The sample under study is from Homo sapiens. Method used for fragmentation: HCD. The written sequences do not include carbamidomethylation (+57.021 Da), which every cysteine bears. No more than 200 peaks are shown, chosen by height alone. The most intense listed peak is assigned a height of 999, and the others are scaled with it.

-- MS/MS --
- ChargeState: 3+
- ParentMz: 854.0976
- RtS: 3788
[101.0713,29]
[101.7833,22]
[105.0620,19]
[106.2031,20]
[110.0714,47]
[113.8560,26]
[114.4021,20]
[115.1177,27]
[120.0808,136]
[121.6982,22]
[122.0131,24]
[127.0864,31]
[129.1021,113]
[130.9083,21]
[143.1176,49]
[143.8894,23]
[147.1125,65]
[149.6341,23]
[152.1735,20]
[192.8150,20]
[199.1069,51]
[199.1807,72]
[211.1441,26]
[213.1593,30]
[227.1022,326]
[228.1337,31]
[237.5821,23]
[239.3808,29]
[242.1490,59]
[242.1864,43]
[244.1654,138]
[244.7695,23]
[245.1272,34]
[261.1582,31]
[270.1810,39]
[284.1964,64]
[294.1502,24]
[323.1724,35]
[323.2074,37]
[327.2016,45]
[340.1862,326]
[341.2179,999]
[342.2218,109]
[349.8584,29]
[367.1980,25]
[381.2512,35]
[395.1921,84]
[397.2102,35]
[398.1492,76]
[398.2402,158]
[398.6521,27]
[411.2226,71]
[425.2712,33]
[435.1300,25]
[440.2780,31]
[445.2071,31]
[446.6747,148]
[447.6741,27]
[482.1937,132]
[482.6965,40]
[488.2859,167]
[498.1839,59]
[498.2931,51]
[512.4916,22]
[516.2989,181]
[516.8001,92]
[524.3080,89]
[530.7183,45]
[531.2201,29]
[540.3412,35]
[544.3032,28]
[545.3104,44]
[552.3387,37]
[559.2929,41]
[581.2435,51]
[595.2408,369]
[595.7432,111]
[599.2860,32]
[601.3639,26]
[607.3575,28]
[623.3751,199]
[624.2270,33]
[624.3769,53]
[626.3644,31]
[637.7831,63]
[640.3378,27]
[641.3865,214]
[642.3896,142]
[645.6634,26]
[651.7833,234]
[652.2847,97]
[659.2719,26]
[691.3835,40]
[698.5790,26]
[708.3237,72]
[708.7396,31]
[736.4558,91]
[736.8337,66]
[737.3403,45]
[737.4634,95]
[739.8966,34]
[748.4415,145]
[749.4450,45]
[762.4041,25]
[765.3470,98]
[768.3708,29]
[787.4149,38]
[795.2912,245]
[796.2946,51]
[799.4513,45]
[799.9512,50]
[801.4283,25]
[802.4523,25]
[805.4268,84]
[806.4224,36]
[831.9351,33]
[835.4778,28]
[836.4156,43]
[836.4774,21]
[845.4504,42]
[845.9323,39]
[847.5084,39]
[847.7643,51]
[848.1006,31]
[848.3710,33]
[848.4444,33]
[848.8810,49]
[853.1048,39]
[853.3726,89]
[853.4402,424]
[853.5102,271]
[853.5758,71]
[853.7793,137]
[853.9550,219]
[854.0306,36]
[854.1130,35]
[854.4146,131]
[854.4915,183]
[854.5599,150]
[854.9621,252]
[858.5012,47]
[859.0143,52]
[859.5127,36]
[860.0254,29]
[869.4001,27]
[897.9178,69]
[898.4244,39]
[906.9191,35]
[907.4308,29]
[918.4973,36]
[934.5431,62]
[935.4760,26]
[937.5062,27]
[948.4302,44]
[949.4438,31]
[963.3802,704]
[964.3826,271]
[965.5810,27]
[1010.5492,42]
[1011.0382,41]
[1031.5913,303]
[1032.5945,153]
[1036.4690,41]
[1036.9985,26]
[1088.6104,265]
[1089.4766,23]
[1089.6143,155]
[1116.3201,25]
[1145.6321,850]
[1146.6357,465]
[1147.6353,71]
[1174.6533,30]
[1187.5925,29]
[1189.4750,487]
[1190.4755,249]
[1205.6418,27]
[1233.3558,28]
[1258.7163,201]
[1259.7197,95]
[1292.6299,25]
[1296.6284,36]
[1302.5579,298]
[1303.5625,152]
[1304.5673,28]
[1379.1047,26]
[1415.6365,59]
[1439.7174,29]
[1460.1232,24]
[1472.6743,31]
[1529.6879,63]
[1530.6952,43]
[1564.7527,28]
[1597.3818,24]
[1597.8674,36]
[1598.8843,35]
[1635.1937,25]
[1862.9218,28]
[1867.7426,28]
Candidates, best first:
  (+42.01)-HTCPPCPAPELLGGPSVFLFPPK, 0.99
PTMs: acetylation on the N-terminus; Chemical formula: C119H178N28O31S2; Calculated mass: 2559.2654 Da; Cleavages seen: 17 of 22
Fragment assignments:
110.0714: H immonium
120.0808: F immonium
129.1021: y1-H2O
147.1125: y1
199.1069: internal PE-CO
227.1022: internal PE
228.1337: internal LGG
244.1654: y2
245.1272: internal FP
261.1582: internal FL
284.1964: internal LLG
323.2074: y3-H2O
340.1862: internal PEL
341.2179: y3
342.2218: y3 13C
395.1921: internal PAPE
398.1492: b6++
398.6521: b6++ 13C
411.2226: internal APEL
446.6747: b7++
482.1937: b8++
482.6965: b8++ 13C
488.2859: y4
516.2989: y9++
516.8001: y9++ 13C
530.7183: b9++
531.2201: b9++ 13C
595.2408: b10++
595.7432: b10++ 13C
601.3639: y5
651.7833: b11++
652.2847: b11++ 13C
691.3835: internal PSVFLF
708.3237: b12++
736.8337: b13++
737.3403: b13++ 13C
748.4415: y6
749.4450: y6 13C
765.3470: b14++
795.2912: b6
796.2946: b6 13C
799.4513: y15++
799.9512: y15++ 13C
847.5084: y7
897.9178: b17-H2O++
898.4244: b17-H2O++ 13C
906.9191: b17++
934.5431: y8
963.3802: b8
964.3826: b8 13C
1031.5913: y9
1032.5945: y9 13C
1036.9985: b19++
1088.6104: y10
1089.6143: y10 13C
1145.6321: y11
1146.6357: y11 13C
1147.6353: y11 13C2
1189.4750: b10
1190.4755: b10 13C
1258.7163: y12
1259.7197: y12 13C
1302.5579: b11
1303.5625: b11 13C
1304.5673: b11 13C2
1415.6365: b12
1472.6743: b13
1529.6879: b14
1530.6952: b14 13C